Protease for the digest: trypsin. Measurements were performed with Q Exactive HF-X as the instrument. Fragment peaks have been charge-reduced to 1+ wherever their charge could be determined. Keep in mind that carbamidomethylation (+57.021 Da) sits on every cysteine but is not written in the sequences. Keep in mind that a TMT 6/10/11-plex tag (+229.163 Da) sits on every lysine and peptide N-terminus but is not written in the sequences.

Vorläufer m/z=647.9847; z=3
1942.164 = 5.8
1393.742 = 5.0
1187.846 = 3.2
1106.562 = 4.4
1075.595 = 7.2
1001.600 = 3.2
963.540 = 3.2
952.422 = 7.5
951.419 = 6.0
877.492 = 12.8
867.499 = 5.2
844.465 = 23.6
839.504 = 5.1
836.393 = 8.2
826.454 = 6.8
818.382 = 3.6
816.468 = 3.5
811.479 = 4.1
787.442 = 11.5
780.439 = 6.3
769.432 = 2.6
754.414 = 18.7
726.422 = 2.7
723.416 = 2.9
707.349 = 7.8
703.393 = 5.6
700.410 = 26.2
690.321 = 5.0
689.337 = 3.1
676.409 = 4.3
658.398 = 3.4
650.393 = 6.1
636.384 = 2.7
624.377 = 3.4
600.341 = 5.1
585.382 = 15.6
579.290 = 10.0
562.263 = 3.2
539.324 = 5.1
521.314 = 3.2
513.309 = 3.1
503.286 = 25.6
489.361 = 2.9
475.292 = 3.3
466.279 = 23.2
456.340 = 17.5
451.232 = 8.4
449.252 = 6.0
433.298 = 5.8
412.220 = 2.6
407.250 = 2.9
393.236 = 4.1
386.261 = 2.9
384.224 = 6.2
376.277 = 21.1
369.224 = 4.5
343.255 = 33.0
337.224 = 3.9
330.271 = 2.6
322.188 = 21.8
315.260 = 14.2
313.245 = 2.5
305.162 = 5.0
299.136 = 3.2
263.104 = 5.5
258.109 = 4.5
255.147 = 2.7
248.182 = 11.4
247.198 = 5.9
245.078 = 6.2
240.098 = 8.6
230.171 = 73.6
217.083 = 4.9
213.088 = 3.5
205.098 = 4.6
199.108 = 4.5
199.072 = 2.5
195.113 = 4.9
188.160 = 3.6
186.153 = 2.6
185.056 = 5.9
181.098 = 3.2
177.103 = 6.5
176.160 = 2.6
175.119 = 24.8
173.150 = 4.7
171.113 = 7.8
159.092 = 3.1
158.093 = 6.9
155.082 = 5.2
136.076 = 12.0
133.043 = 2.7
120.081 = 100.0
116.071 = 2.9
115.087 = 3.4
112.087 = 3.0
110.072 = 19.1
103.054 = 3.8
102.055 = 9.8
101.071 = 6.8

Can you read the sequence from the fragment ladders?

The neutral mass of the precursor (m/z 647.9847, 3+) is 1940.932 Da.

y series | from C-terminus | start H2O + H+ (19.018):
y1 175.119: +156.101 = R
y2 322.188: +147.069 = F
y3 451.232: +129.044 = E
y4 579.290: +128.058 = Q
y5 707.349: +128.059 = Q
y6 836.393: +129.044 = E
y7 951.419: +115.026 = D
Remaining mass between the last y ion and MH+: 990.52 = a gap of unknown composition

In the b series, reading runs from the N-terminus and begins at a proton (1.007):
b1 343.255: +342.248 = L/I with the terminal +229.16
b2 456.340: +113.085 = L/I
b3 585.382: +129.042 = E
b4 700.410: +115.028 = D
b5 787.442: +87.032 = S
b6 844.465: +57.023 = G
b8 1106.562: +262.097 = a mass that would fit D + F, or M + M

The complement of y 951.419 lies 147.06 from b 844.465: F

The peptide in the match is ILEDSGFDEQQEFR, at 1940.932 Da by calculation. Telling L from I takes more than these masses.

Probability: 0.99
Ions assigned: imm. Q = 101.071, imm. E = 102.055, imm. R-NH3 = 112.087, imm. F = 120.081, y1-NH3 = 158.093, y1 = 175.119, internal GF-CO = 177.103, internal GF = 205.098, internal ED-CO = 217.083, whole tag = 230.171, internal EQ-H2O = 240.098, internal ED = 245.078, internal EQ = 258.109, internal FD = 263.104, y2-NH3 = 305.162, a1 = 315.260, y2 = 322.188, b1 = 343.255, y3 = 451.232, b2 = 456.340, y4-NH3 = 562.263, y4 = 579.290, b3 = 585.382, y5-H2O = 689.337, y5-NH3 = 690.321, b4 = 700.410, y5 = 707.349, b5-H2O = 769.432, b5 = 787.442, a6 = 816.468, y6-H2O = 818.382, b6-H2O = 826.454, y6 = 836.393, b6 = 844.465, y7 = 951.419, b8 = 1106.562